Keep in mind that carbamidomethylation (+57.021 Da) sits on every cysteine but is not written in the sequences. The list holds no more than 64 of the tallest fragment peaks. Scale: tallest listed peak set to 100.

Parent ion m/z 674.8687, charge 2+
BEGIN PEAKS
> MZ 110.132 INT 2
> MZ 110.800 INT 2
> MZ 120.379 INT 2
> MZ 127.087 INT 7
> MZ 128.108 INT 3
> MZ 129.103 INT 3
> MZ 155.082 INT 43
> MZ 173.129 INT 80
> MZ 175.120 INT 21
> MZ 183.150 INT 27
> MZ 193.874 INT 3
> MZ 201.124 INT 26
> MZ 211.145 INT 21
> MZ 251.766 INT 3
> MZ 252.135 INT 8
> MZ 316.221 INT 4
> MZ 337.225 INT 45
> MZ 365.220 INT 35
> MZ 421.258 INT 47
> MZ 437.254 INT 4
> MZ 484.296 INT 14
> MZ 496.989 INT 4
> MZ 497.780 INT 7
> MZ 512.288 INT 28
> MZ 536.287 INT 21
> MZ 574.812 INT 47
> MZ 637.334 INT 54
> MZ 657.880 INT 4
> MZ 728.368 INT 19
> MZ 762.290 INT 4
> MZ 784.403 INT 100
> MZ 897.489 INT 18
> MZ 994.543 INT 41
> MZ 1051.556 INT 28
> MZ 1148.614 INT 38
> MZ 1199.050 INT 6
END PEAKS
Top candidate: TVPGPLFTDFVR
Confidence in the match: 99%
Could also be: none
Calculated mass: 1347.7187 Da
Explained intensity: 85%
Bonds covered: 9 of 11
Precursor neutral mass: 1347.723 Da
Annotated peaks:
y6 784.403
a2 173.129
y5 637.334
y3 421.258
y10++ 574.812
int. PG 155.082
y8 994.543
y10 1148.614
int. PGPL 365.220
y9 1051.556
int. PGPLF 512.288
int. PL-CO 183.150
b2 201.124
y1 175.120
int. PL 211.145
y4 536.287
y7 897.489
int. PGP 252.135
y8++ 497.780
int. PG-CO 127.087

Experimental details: The sample analysed here came from Homo sapiens. The protease here was trypsin. Peptide fragmentation: HCD.